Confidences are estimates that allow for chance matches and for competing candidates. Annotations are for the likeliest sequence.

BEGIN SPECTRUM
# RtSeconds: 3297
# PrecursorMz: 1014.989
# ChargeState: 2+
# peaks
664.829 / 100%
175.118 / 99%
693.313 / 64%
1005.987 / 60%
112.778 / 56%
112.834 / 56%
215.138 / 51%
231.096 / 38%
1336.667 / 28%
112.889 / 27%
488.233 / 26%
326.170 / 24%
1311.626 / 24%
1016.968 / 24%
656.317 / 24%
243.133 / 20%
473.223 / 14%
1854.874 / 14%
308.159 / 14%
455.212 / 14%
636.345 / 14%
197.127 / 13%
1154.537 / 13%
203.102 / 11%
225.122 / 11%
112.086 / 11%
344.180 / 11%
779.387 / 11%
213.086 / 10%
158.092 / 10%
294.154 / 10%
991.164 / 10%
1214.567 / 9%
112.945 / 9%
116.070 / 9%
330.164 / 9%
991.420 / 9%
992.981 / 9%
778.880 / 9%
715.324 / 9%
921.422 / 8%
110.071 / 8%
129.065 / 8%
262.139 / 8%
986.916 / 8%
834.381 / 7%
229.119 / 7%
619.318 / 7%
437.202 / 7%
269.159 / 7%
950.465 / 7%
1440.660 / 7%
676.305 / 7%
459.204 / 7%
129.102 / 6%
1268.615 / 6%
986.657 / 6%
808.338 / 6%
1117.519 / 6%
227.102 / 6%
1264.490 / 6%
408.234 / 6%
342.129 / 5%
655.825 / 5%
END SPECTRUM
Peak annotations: y12++ (664.829) | y1 (175.118) | y6 (693.313) | precursor-H2O++ (1005.987) | a2 (215.138) | int(TE) (231.096) | b12 (1336.667) | b3-H2O (326.170) | y12-NH3 (1311.626) | y12-NH3++ (656.317) | b2 (243.133) | b4 (473.223) | b17 (1854.874) | b4-H2O (455.212) | int(PPGRLD) (636.345) | int(TE-CO) (203.102) | b2-H2O (225.122) | imm. R-NH3 (112.086) | b3 (344.180) | y14++ isotope (779.387) | int(TE-H2O) (213.086) | y1-NH3 (158.092) | y11-NH3 (1214.567) | int(TEV) (330.164) | y14++ (778.880) | y8 (921.422) | int(EV) (229.119) | y17++ (950.465) | y13-NH3 (1440.660) | int(TEVE) (459.204) | y7 (808.338) | y10-NH3 (1117.519) | int(EP) (227.102) | int(PPGR) (408.234) | y12-H2O++ (655.825)
Possible identities:
1. EITEVEPPGRLDSSTQDR | 0.99
Modifications: none
Molecular formula: C83H137N25O34
Calculated mass: 2027.9760 Da
Intensity explained: 66%
Backbone bonds with an ion: 9 of 17
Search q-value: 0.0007
Protein match: Bromodomain-containing protein 7 (BRD7, Q9NPI1)
Position in protein: 500-517
Taxon: Homo sapiens
Cleavage: one end was not made by the enzyme

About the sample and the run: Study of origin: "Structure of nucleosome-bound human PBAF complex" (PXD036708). Source organism: Homo sapiens. Sample details: strain: Expi293F; material: purified recombinant PBAF complex bound to acetylated nucleosome; treatment: DSS cross-linking with ADP-BeF3. Cleaved with trypsin. The instrument in this experiment was Q Exactive; ions were fragmented by HCD.